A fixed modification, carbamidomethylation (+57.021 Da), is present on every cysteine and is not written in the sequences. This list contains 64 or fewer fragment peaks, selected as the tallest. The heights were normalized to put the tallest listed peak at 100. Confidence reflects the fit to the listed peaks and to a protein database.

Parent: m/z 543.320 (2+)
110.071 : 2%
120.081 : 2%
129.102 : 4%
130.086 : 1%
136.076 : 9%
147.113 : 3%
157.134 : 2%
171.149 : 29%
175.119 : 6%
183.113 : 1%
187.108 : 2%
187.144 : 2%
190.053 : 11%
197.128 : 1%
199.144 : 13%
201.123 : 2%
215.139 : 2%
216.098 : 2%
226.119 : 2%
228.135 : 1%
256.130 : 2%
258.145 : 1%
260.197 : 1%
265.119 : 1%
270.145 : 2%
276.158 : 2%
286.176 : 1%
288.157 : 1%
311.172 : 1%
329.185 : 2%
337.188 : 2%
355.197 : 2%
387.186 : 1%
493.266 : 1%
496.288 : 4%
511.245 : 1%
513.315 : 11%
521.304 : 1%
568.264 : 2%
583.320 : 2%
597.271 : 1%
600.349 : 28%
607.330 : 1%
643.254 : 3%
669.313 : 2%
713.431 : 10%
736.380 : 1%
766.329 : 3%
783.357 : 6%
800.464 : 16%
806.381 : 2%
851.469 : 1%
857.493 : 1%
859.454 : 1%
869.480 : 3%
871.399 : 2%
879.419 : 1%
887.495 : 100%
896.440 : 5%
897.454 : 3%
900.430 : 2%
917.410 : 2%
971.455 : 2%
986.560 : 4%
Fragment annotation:
175.119	y1
513.315	y4
600.349	y5
713.431	y6
800.464	y7
887.495	y8
986.560	y9
199.144	b2
286.176	b3
496.288	y4-NH3
583.320	y5-NH3
869.480	y8-H2O
355.197	b4-H2O
171.149	a2
183.113	internal SI-H2O
187.108	internal VS
201.123	internal SI
226.119	internal PQ
270.145	internal SSI-H2O
288.157	internal SSI
Rank 1: VVSSISPQLR
Probability correct: 0.99
Mods: none
Theoretical neutral mass: 1084.6241 Da
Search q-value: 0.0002
Observed mass: 1084.625 Da
Order taken from the database: P7-L9

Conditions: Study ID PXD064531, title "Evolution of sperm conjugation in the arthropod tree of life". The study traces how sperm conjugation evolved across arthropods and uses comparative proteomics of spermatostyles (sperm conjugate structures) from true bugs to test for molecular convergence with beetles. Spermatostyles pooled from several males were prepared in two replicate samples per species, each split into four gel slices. The sample: organism: Cuerna striata; material: spermatostyles (pooled from several males); extract: SDS-PAGE gel slice, in-gel tryptic digest; fraction: gel slice 2. Digestion enzyme: trypsin. These spectra were measured on Orbitrap Fusion Lumos.